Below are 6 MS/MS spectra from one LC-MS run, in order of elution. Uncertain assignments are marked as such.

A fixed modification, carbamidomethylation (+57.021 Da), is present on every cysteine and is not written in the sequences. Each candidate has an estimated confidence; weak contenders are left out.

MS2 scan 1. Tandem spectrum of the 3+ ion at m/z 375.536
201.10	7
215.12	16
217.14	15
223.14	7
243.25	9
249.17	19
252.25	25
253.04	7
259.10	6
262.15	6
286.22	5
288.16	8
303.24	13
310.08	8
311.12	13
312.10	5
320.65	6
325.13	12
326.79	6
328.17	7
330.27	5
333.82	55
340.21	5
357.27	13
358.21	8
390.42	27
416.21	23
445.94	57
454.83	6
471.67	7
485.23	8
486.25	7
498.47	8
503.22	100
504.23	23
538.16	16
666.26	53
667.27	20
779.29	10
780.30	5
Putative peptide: ESELYSLRK
Match confidence: 99%
Other contenders: none
Calculated mass: 1123.5873 Da; Stretches of unproven order: R8-K9
Marked peaks:
201.10	7	?
215.12	16	?
217.14	15	b2
223.14	7	?
243.25	9	y4-H2O 2+
249.17	19	?
252.25	25	y4 2+
253.04	7	?
259.10	6	?
262.15	6	?
286.22	5	?
288.16	8	?
303.24	13	y2
310.08	8	?
311.12	13	?
312.10	5	?
320.65	6	?
325.13	12	?
326.79	6	?
328.17	7	b3-H2O
330.27	5	?
333.82	55	y5 2+
340.21	5	?
357.27	13	?
358.21	8	?
390.42	27	y6 2+
416.21	23	y3
445.94	57	y7-H2O 2+
454.83	6	y7 2+
471.67	7	?
485.23	8	y4-H2O
486.25	7	?
498.47	8	y8 2+
503.22	100	y4
504.23	23	y4 13C
538.16	16	?
666.26	53	y5
667.27	20	y5 13C
779.29	10	y6
780.30	5	y6 13C

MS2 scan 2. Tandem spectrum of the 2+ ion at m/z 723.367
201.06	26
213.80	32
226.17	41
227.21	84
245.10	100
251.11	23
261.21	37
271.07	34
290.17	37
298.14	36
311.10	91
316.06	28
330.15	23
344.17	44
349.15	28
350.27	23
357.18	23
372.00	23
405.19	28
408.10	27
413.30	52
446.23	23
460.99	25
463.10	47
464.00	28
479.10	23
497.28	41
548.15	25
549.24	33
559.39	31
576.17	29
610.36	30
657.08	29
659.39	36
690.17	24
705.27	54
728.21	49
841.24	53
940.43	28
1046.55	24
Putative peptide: GNVEELNSTLQNK
Match confidence: 90%
Other contenders: none
Calculated mass: 1444.7158 Da; Stretches of unproven order: G1-V3, E5-N7, S8-Q11, N12-K13
Marked peaks:
201.06	26	?
213.80	32	?
226.17	41	?
227.21	84	?
245.10	100	?
251.11	23	?
261.21	37	y2
271.07	34	b3
290.17	37	?
298.14	36	?
311.10	91	?
316.06	28	?
330.15	23	?
344.17	44	?
349.15	28	?
350.27	23	?
357.18	23	?
372.00	23	a4 or y3-NH3
405.19	28	?
408.10	27	?
413.30	52	?
446.23	23	?
460.99	25	?
463.10	47	?
464.00	28	?
479.10	23	?
497.28	41	?
548.15	25	?
549.24	33	?
559.39	31	?
576.17	29	?
610.36	30	?
657.08	29	?
659.39	36	?
690.17	24	y6
705.27	54	?
728.21	49	?
841.24	53	?
940.43	28	?
1046.55	24	y9

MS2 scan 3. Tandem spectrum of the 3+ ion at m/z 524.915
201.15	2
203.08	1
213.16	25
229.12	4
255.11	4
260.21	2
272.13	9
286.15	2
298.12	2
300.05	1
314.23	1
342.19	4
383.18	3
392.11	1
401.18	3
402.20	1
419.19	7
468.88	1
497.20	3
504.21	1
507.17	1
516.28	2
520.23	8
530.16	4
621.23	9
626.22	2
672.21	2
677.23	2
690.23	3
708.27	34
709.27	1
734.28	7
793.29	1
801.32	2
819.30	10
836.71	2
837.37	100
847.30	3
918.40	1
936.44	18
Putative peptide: REPNEQEWEDLK
Match confidence: 90%
Other contenders: none
Calculated mass: 1571.7216 Da; Stretches of unproven order: R1-E2, E5-Q6, W8-K12
Marked peaks:
201.15	2	?
203.08	1	?
213.16	25	?
229.12	4	?
255.11	4	?
260.21	2	?
272.13	9	?
286.15	2	b2
298.12	2	?
300.05	1	?
314.23	1	?
342.19	4	?
383.18	3	b3
392.11	1	?
401.18	3	y6-H2O 2+
402.20	1	?
419.19	7	?
468.88	1	?
497.20	3	b4
504.21	1	?
507.17	1	?
516.28	2	?
520.23	8	?
530.16	4	?
621.23	9	?
626.22	2	?
672.21	2	?
677.23	2	?
690.23	3	y5
708.27	34	?
709.27	1	?
734.28	7	?
793.29	1	?
801.32	2	y6-H2O
819.30	10	y6
836.71	2	?
837.37	100	?
847.30	3	?
918.40	1	?
936.44	18	?

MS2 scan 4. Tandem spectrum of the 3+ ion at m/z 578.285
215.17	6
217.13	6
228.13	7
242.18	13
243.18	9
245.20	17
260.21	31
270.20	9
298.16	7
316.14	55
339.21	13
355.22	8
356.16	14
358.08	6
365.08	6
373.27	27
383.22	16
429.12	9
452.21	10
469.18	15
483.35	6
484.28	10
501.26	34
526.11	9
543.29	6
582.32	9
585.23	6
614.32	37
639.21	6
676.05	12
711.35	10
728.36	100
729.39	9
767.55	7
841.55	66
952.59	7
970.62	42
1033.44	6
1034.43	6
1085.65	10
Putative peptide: VVAIGEMGLDYHWDK
Match confidence: 90%
Other contenders: none
Calculated mass: 1731.8290 Da; Stretches of unproven order: V1-A3, G5-M7, G8-Y11, H12-K15
Marked peaks:
215.17	6	?
217.13	6	?
228.13	7	?
242.18	13	a3
243.18	9	?
245.20	17	y2-NH3
260.21	31	?
270.20	9	b3
298.16	7	?
316.14	55	?
339.21	13	?
355.22	8	a4
356.16	14	?
358.08	6	?
365.08	6	?
373.27	27	?
383.22	16	b4
429.12	9	?
452.21	10	?
469.18	15	?
483.35	6	?
484.28	10	b10-H2O 2+
501.26	34	?
526.11	9	?
543.29	6	?
582.32	9	?
585.23	6	y4
614.32	37	?
639.21	6	?
676.05	12	y11 2+
711.35	10	?
728.36	100	?
729.39	9	?
767.55	7	?
841.55	66	?
952.59	7	?
970.62	42	?
1033.44	6	y8
1034.43	6	?
1085.65	10	?

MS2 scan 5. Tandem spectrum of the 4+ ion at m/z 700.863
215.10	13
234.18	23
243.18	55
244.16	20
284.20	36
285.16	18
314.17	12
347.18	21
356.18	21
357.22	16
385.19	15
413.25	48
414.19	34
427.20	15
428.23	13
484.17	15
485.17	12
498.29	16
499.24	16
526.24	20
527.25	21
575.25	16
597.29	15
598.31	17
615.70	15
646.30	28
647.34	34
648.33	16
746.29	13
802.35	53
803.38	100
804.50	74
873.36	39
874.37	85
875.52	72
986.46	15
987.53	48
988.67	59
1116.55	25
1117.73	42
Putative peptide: AVSFGEVLQDDFKTYAQNVISNAKR
Match confidence: 60%
Other contenders: none
Marked peaks:
215.10	13	?
234.18	23	?
243.18	55	?
244.16	20	?
284.20	36	?
285.16	18	?
314.17	12	?
347.18	21	?
356.18	21	y3-H2O
357.22	16	?
385.19	15	?
413.25	48	?
414.19	34	?
427.20	15	?
428.23	13	?
484.17	15	?
485.17	12	?
498.29	16	y13 3+
499.24	16	?
526.24	20	?
527.25	21	?
575.25	16	y5
597.29	15	?
598.31	17	?
615.70	15	?
646.30	28	?
647.34	34	?
648.33	16	?
746.29	13	?
802.35	53	?
803.38	100	b8
804.50	74	?
873.36	39	?
874.37	85	?
875.52	72	?
986.46	15	?
987.53	48	?
988.67	59	?
1116.55	25	?
1117.73	42	?

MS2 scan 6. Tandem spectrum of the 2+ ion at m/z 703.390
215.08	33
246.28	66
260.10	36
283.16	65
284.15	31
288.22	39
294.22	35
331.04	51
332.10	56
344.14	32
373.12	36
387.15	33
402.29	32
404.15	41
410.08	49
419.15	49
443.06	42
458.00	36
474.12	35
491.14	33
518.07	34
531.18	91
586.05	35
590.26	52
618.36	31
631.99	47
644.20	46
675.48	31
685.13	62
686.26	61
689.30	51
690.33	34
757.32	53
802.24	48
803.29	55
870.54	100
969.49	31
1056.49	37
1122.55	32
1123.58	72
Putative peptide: DSFSVLLLGIDAR
Match confidence: 99%
Other contenders: none
Calculated mass: 1404.7613 Da; Stretches of unproven order: D1-F3, I10-D11, A12-R13
Marked peaks:
215.08	33	?
246.28	66	y2
260.10	36	?
283.16	65	?
284.15	31	?
288.22	39	?
294.22	35	?
331.04	51	?
332.10	56	b3-H2O
344.14	32	?
373.12	36	?
387.15	33	?
402.29	32	?
404.15	41	?
410.08	49	?
419.15	49	b4-H2O
443.06	42	?
458.00	36	?
474.12	35	y4
491.14	33	?
518.07	34	b5-H2O
531.18	91	y5
586.05	35	?
590.26	52	?
618.36	31	?
631.99	47	?
644.20	46	y6
675.48	31	?
685.13	62	?
686.26	61	?
689.30	51	?
690.33	34	?
757.32	53	y7
802.24	48	?
803.29	55	?
870.54	100	y8
969.49	31	y9
1056.49	37	y10
1122.55	32	?
1123.58	72	?

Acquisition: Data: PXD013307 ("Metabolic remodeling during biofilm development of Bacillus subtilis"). The sample originates from Bacillus subtilis subsp. subtilis NCIB 3610 = ATCC 6051 = DSM 10. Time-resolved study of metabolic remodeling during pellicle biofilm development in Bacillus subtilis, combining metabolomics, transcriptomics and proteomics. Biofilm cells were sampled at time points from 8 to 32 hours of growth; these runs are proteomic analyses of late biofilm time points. Sample conditions: strain: NCIB 3610; material: pellicle biofilm cells; time: 32 h. Peptides were generated by digestion with trypsin. For these spectra the fragmentation method was HCD. The fragment scans are low resolution (about ±0.5 m/z).